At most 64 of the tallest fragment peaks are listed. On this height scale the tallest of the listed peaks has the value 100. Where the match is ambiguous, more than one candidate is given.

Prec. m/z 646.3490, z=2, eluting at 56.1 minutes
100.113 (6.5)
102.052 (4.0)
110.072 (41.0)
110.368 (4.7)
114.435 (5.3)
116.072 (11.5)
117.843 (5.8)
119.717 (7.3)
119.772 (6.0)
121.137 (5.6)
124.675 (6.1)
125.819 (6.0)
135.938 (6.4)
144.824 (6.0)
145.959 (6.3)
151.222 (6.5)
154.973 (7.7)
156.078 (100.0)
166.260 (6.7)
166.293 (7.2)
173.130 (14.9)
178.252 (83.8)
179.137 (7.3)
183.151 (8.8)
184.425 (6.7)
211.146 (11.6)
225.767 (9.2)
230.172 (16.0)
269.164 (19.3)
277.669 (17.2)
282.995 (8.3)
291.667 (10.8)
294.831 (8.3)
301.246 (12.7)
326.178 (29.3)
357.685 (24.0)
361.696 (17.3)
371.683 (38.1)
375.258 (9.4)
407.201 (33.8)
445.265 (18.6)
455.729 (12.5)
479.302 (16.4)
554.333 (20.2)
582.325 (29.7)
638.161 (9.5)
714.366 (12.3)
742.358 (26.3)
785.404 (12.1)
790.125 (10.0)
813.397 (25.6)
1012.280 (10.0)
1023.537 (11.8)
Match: (tmt)-AGSHC(cam)APLLH (almost certain)
Modifications: a TMT 6/10/11-plex tag on the N-terminus and carbamidomethylation on C5
Precursor mass error: +10.0 ppm
Share of listed intensity explained: 53%
Backbone bonds with an ion: 7 of 9
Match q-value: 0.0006
Neutral mass: 1290.683 Da
Fragment assignments:
110.072: immonium H
156.078: y1
183.151: int. PL-CO
211.146: int. PL
230.172: cleaved tag
269.164: y2
371.683: b5^2
407.201: b6^2
445.265: b3
455.729: b7^2
479.302: y4
554.333: a4
582.325: b4
714.366: a5
742.358: b5
785.404: a6
813.397: b6
1023.537: b8

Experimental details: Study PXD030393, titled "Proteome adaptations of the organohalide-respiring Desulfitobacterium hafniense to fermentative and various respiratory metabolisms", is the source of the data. The specimen is from Desulfitobacterium hafniense DCB-2. Conditions of this sample: strain: DCB-2; material: cells; extract: OFF-Gel peptide fraction; fraction: 10. Digestion enzyme: trypsin. The measurements used Orbitrap Fusion Lumos as the mass spectrometer and HCD for fragmentation.